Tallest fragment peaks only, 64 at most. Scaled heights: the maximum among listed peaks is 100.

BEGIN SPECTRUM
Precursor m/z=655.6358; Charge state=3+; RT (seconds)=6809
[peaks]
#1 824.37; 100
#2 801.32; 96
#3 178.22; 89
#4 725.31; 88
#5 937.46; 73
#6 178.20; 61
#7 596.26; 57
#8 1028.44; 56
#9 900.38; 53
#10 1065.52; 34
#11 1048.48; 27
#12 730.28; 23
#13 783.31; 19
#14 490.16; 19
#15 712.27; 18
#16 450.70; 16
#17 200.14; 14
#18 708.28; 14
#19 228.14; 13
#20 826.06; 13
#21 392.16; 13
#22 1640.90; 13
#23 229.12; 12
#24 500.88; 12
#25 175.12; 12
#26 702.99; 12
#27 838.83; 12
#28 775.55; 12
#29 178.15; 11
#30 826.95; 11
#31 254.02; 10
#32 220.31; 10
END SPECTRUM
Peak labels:
175.12,y1+ +R
596.26,y4+ +NFC(+57.02)
725.31,y5+ +E
824.37,y6+ +V
937.46,y7+ +L
1065.52,y8+ +Q
730.28,b6+
801.32,b7+ +A
900.38,b8+ +V
450.70,b8++
1028.44,b9+ +Q
708.28,y5-NH3+
712.27,b6-H2O+
783.31,b7-H2O+
392.16,b7-H2O++
200.14,VQ-CO internal
228.14,VQ internal
229.12,VE internal
Peptide: HQDFDSAVQLVENFC(+57.02)R
How sure: 99%
Mods: carbamidomethylation on C15
Chemical formula: C84H125N25O28S
Calculated mass: 1963.8847 Da
Explained intensity: 69%
Bonds covered: 8 of 15
Precursor neutral mass: 1963.886 Da
Residues whose order the peaks leave open: H1-S6, N13-C15

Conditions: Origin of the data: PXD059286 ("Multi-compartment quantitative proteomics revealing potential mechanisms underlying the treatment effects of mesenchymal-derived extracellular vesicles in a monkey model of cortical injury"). The sample was prepared from Macaca mulatta. The sample: material: depleted plasma; health: cortical injury of primary motor cortex; time: 14 days after injury (before second infusion). Proteins were cut into peptides with trypsin. How were the spectra acquired? On Orbitrap Fusion Lumos, using HCD.